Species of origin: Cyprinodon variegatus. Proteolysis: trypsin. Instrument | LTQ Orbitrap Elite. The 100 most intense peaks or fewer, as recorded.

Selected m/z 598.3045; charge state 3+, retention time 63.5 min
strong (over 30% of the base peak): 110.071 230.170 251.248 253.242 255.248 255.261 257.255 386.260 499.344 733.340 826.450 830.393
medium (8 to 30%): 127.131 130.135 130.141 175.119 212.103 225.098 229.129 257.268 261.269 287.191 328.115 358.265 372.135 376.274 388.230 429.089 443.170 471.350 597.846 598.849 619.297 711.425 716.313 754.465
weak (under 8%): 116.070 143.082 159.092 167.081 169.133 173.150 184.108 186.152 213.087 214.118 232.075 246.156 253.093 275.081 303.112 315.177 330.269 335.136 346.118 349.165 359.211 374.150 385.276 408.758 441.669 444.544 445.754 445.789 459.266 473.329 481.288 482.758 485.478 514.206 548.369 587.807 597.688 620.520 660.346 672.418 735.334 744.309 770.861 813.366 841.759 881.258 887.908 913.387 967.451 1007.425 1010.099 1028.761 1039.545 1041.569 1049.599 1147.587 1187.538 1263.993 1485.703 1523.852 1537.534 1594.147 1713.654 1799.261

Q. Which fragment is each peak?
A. {"175.12": "y1 +R", "246.16": "y2 +A", "388.23": "y4 +AA", "459.27": "y5 +A", "619.30": "y6 +C[Carbamidomethyl]", "733.34": "y7 +N", "830.39": "y8 +P", "967.45": "y9 +H", "287.19": "b1 +[TMT6plex]-G", "386.26": "b2 +V", "499.34": "b3 +L", "711.43": "b5 +PD", "826.45": "b6 +D", "587.81": "b9 2+ +HPN", "229.13": "y2-NH3", "716.31": "y7-NH3", "813.37": "y8-NH3", "358.27": "a2", "471.35": "a3", "143.08": "internal-AA", "184.11": "internal-PN-CO", "212.10": "internal-PN", "213.09": "internal-PD", "214.12": "internal-AAA", "225.10": "internal-DH-CO", "232.08": "internal-C[Carbamidomethyl]A", "253.09": "internal-DH", "275.08": "internal-NC[Carbamidomethyl]", "303.11": "internal-C[Carbamidomethyl]AA", "328.12": "internal-PDD", "346.12": "internal-NC[Carbamidomethyl]A", "372.14": "internal-PNC[Carbamidomethyl]", "374.15": "internal-C[Carbamidomethyl]AAA", "443.17": "internal-PNC[Carbamidomethyl]A", "514.21": "internal-PNC[Carbamidomethyl]AA", "110.07": "immonium H", "230.17": "tag ion", "127.13": "reporter ion", "130.14": "reporter ion", "130.14": "reporter ion"}

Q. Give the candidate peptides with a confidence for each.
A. [TMT6plex]-GVLPDDHPNC[Carbamidomethyl]AAAAR, probability 99%